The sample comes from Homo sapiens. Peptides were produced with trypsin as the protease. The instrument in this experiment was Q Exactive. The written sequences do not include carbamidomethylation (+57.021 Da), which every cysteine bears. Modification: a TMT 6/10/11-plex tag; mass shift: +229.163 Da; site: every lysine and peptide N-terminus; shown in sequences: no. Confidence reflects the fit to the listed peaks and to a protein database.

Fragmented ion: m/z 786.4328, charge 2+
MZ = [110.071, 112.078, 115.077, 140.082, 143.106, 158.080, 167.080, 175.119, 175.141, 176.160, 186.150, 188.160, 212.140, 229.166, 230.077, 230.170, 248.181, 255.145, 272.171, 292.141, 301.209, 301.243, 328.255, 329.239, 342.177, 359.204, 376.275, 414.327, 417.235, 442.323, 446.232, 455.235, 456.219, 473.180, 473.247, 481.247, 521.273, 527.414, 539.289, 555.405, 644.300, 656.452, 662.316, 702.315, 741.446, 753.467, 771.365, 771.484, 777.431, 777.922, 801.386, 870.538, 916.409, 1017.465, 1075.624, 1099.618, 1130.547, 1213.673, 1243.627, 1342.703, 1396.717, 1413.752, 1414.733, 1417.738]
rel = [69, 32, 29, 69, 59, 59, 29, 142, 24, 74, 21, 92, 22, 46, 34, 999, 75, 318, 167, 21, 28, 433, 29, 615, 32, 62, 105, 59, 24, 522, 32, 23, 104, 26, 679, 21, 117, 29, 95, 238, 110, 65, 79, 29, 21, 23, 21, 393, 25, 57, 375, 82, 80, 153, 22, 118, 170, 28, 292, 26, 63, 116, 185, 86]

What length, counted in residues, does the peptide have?
Its length is 12 residues.

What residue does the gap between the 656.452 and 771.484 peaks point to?
The match is aspartate (D): gap 115.032, residue mass 115.027.

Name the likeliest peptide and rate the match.
VLITDVNDNSPR
Conf.: confident, 99%

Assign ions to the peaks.
175.12 y1, 230.08 int(ND), 230.17 cleaved tag, 255.15 y2-NH3, 272.17 y2, 301.24 a1, 329.24 b1, 342.18 y3-NH3, 359.20 y3, 414.33 a2, 442.32 b2, 455.24 y4-H2O, 456.22 y4-NH3, 473.25 y4, 527.41 a3, 555.41 b3, 656.45 b4, 702.32 y6, 753.47 b5-H2O, 771.48 b5, 777.43 p-H2O^2, 777.92 p-NH3^2, 801.39 y7, 916.41 y8, 1017.47 y9, 1099.62 b8, 1130.55 y10, 1213.67 b9, 1243.63 y11

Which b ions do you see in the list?
b1, b2, b3, b4, b5, b8 and b9.

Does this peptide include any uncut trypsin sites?
There are none.